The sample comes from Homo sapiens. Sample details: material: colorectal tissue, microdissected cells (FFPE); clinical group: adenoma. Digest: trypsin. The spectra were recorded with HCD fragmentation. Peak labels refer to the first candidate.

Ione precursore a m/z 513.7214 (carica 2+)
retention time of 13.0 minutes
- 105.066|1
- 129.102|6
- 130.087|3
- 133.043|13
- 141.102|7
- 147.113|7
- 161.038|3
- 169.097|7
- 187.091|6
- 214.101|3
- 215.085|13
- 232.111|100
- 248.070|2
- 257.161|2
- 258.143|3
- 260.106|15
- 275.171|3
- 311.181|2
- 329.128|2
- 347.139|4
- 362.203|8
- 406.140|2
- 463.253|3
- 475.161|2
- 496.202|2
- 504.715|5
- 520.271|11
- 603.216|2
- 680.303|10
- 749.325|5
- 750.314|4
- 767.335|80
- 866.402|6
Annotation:
* 129.102 = y(1)-H2O
* 130.087 = y(1)-NH3
* 133.043 = a(1)
* 147.113 = y(1)
* 232.111 = a(2)
* 248.070 = int(SC(cam))
* 257.161 = y(2)-H2O
* 258.143 = y(2)-NH3
* 260.106 = b(2)
* 275.171 = y(2)
* 329.128 = b(3)-H2O
* 347.139 = b(3)
* 362.203 = y(3)
* 406.140 = int(SC(cam)GT)
* 463.253 = y(4)
* 504.715 = precursor-H2O²⁺
* 520.271 = y(5)
* 680.303 = y(6)
* 749.325 = y(7)-H2O
* 750.314 = y(7)-NH3
* 767.335 = y(7)
* 866.402 = y(8)
Peptide call: C(cam)VSC(cam)GTSQK (high)
Mods: carbamidomethylation on C1 and carbamidomethylation on C4 | Chemical formula: C38H67N13O16S2 | Mass error: +1.2 ppm | Intensity explained: 86% | Protein: Lipase member H (LIPH, Q8WWY8) | Location: 281-289